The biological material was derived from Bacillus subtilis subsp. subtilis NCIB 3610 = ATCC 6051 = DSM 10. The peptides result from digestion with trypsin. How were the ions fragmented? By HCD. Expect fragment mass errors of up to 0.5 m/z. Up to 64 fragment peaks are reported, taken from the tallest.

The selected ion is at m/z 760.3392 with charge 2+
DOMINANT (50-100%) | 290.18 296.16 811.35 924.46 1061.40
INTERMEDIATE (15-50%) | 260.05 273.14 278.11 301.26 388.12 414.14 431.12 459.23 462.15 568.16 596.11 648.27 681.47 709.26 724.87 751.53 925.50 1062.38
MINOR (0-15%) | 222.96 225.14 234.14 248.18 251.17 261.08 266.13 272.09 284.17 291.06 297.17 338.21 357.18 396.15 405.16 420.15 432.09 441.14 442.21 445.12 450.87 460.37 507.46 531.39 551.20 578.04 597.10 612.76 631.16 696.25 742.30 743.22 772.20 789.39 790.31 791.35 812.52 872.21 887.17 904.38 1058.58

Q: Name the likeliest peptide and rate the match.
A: ASHYHLYWGDDR
Chance of being right: 99%
Could also be: none

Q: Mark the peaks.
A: 290.18 y2+, 1061.40 y8+, 296.16 b3+, 924.46 y7+, 811.35 y6+, 278.11 b3-H2O+, 459.23 b4+, 648.27 y5+, 1062.38 y8+ 13C, 273.14 y2-NH3+, 681.47 y10++, 431.12 a4+, 709.26 b6+, 751.53 prec-H2O++, 462.15 y4+, 724.87 y11++, 388.12 y3-NH3+, 925.50 y7+ 13C, 812.52 y6+ 13C, 405.16 y3+, 631.16 y5-NH3+, 441.14 b4-H2O+, 460.37 b4+ 13C, 531.39 y8++, 445.12 y4-NH3+, 272.09 y2-H2O+, 612.76 y9++, 1058.58 b8+